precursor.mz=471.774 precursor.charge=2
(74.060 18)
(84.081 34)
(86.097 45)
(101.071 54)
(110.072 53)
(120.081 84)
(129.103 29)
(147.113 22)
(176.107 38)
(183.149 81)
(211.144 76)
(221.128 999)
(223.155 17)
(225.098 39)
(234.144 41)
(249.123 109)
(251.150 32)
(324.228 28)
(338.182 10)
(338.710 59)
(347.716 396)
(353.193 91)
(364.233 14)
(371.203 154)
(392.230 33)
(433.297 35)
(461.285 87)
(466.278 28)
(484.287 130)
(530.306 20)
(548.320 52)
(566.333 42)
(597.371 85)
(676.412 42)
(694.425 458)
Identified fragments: y1 147.113, y2 234.144, y3 371.203, y4 484.287, y5 597.371, y6 694.425, y6^2 347.716, b2 249.123, y1-H2O 129.103, y3-H2O 353.193, y4-H2O 466.278, y6-H2O 676.412, y6-H2O^2 338.710, a1 74.060, a2 221.128, internal PL-CO 183.149, internal PL 211.144, internal IH-CO 223.155, internal HS 225.098, internal IH 251.150, internal PLI 324.228, internal IHS 338.182, internal LIH 364.233, internal PLIH 461.285, internal PLIHS 548.320, imm K-NH3 84.081, imm L/I 86.097, imm H 110.072, imm F 120.081
Proposed peptide: TFPLIHSK
P(correct): 0.99
PTMs: none; Formula: C45H71N11O11; Theoretical neutral mass: 941.5335 Da; Intensity explained: 94%; Bonds covered: 6 of 7; Source protein: Peptidase M20 dimerisation domain-containing protein (SMACR_08404, A0A8S8ZI54); Position in protein: 140-147; Organism: Sordaria macrospora; Neutral mass: 941.533 Da; Order not fixed by the main ion series: T1-F2

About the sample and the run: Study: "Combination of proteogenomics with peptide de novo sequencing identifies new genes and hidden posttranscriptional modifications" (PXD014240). Material from Sordaria macrospora was analysed. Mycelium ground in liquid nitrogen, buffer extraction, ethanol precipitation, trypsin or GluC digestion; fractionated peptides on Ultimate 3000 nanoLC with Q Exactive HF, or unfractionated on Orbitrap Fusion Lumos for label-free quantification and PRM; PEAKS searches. Sample details: strain: R19027 (wild type); genotype: wild type; genome: PRJNA391581; material: mycelium; time: 7 days; medium: BMM liquid medium; method: trypsin digestion, pH 8. Enzyme used for proteolysis: trypsin.